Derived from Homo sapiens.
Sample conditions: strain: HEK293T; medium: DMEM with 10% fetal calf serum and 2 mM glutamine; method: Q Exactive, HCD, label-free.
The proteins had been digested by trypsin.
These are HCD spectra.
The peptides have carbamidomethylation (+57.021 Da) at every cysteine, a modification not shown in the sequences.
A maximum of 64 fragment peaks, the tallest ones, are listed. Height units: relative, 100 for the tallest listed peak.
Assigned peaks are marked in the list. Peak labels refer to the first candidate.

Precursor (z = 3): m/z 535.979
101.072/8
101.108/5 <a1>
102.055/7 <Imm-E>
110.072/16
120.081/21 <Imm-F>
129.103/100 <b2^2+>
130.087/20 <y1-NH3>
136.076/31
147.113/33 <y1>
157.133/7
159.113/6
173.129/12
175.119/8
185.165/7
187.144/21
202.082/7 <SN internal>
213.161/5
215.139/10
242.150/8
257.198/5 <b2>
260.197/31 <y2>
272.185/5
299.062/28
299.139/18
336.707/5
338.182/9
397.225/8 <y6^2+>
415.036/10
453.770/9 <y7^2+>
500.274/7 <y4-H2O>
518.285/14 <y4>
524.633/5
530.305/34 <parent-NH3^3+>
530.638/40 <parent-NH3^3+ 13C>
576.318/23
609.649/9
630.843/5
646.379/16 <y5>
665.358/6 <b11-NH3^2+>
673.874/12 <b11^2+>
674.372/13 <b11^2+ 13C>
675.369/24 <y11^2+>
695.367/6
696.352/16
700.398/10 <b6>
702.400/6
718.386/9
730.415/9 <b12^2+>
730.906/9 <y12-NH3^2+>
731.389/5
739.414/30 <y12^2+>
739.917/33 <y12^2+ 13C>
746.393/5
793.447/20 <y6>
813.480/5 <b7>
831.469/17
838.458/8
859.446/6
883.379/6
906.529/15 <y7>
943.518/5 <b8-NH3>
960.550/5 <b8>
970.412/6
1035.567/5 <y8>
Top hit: KKSNLELFKEELK - very high
Mods: none; Molecular formula: C73H124N18O22; Calculated mass: 1604.9138 Da; Bonds covered: 9 of 12; Protein: U2 snRNP-associated SURP motif-containing protein (U2SURP, O15042); Location: 200-212; Taxon: Homo sapiens